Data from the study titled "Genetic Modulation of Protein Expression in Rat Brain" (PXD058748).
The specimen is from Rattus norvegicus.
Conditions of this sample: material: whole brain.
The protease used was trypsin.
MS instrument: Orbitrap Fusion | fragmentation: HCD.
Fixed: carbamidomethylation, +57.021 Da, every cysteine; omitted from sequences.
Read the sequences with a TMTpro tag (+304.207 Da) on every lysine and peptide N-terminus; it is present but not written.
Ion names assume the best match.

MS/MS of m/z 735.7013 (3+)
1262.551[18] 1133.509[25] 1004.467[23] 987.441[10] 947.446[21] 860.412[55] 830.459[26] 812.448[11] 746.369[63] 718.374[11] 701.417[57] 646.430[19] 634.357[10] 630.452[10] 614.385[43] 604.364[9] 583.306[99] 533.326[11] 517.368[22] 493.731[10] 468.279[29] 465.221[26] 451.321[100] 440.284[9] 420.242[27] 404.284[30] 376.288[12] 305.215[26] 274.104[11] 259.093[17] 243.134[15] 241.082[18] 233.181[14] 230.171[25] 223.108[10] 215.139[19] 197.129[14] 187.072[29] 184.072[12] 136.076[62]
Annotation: y1 +K 451.321, y2 +Y 614.385, y3 +S 701.417, y4 +E 830.459, b1 +Y 468.279, b2 +D 583.306, b3 +Y 746.369, b4 +N 860.412, b5 +S 947.446, b6 +G 1004.467, b7 +E 1133.509, b8 +E 1262.551, y4-18 812.448, b6-17 987.441, a1 440.284, a3 718.374, internal-GE 187.072, internal-EL-28 215.139, internal-EE-18 241.082, internal-EL 243.134, internal-EE 259.093, internal-SGE 274.104, imm Y 136.076, cleaved tag 305.215
Leading candidate: YDYNSGEELESYK - 99%
Modifications: only the fixed ones; Formula: C86[13C]14H147N17[15N]4O34; Theoretical neutral mass: 2204.0770 Da; Mass error: +2.3 ppm; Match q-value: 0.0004; Precursor neutral mass: 2204.082 Da; Order not shown by the fragments: none